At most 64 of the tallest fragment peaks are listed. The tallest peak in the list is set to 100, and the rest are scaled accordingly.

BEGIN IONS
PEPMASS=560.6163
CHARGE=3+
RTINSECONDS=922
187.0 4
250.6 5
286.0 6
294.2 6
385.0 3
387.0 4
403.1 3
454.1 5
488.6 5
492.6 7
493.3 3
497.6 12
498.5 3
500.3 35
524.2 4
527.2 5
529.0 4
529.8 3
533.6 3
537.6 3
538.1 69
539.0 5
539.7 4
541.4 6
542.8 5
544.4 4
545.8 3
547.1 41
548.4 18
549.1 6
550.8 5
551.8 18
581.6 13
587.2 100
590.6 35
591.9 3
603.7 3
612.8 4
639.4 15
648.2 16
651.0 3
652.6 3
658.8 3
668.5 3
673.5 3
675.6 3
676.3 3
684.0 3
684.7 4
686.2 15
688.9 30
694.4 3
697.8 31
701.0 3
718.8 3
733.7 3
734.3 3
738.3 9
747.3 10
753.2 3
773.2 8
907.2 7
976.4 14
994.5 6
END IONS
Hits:
1) DAVVAAHDGASVSPVER [high]
Monoisotopic mass: 1678.8275 Da
Error: -0.2 ppm
Share of listed intensity explained: 73%
Source protein: Acetate--CoA ligase (acs2, Q9HQU8)
Residues: 249-265
Protein's organism: Halobacterium salinarum
Marked peaks:
* 403.1 = y3
* 500.3 = y4
* 587.2 = y5
* 686.2 = y6
* 773.2 = y7
* 612.8 = y12++
* 648.2 = y13++
* 697.8 = y14++
* 747.3 = y15++
* 187.0 = b2
* 527.2 = b6
* 907.2 = b10
* 454.1 = b10++
* 994.5 = b11
* 497.6 = b11++
* 547.1 = b12++
* 590.6 = b13++
* 688.9 = b15++
* 738.3 = y15-H2O++
* 976.4 = b11-H2O
* 538.1 = b12-H2O++
* 581.6 = b13-H2O++
* 639.4 = b14++ or y13-H2O++

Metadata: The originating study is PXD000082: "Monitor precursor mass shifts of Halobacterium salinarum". Species listed for the study: Halobacterium salinarum and Homo sapiens. Conditions of this sample: strain: NRC-1; material: gas vesicle-depleted cell lysate; medium: complex Halobacterium medium with trace metals (CM+). enzyme=trypsin. Fragmentation by CID; spectra measured on LTQ Orbitrap. Low-resolution MS/MS; allow 0.5 m/z on fragment masses.